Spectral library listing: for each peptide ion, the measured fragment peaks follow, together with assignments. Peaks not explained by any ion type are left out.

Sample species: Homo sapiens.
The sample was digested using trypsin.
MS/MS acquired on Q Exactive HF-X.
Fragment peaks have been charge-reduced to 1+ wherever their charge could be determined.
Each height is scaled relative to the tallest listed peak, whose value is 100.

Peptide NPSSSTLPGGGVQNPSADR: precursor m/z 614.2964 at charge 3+
101.071 13 Imm-Q
112.087 7 Imm-R-NH3
155.082 17 internal PG
157.098 7 internal GV
158.093 13 y1-NH3
167.082 8 internal PS-H2O
175.120 81 y1
184.109 8 a2
185.093 10 internal PS
195.077 9 b2-NH3
212.104 39 b2
269.126 39 internal PGGG
273.120 6 y2-NH3
281.126 10 b3-H2O
282.110 7 b3-NH3
361.184 8 y3
368.159 10 b4-H2O
368.194 10 internal PGGGV
371.157 7 internal PSAD
448.216 18 y4
496.251 6 internal PGGGVQ
528.241 11 y5-NH3
545.269 100 y5
556.238 17 b6-H2O
642.283 7 y6-NH3
659.312 35 y6
669.324 9 b7-H2O
687.333 8 b7
769.362 7 y7-H2O
770.345 17 y7-NH3
787.372 32 y7
1000.484 7 y10
1057.506 18 y11
1154.558 8 y12
P(correct): 0.99

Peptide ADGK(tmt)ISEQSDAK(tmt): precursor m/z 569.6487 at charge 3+
101.071 13 Imm-Q
102.055 11 Imm-E
159.077 10 a2
187.072 11 b2
216.098 3 a3
230.171 100 whole tag
244.093 6 b3
376.277 45 y1
447.314 59 y2
528.372 7 internal GK(tmt)I
530.315 22 internal DGK(tmt)
562.341 27 y3
573.358 11 a4
601.353 46 b4
649.374 36 y4
686.442 7 a5
714.435 9 b5
759.422 8 y5-H2O
760.405 11 y5-NH3
777.432 10 y5
P(correct): 0.99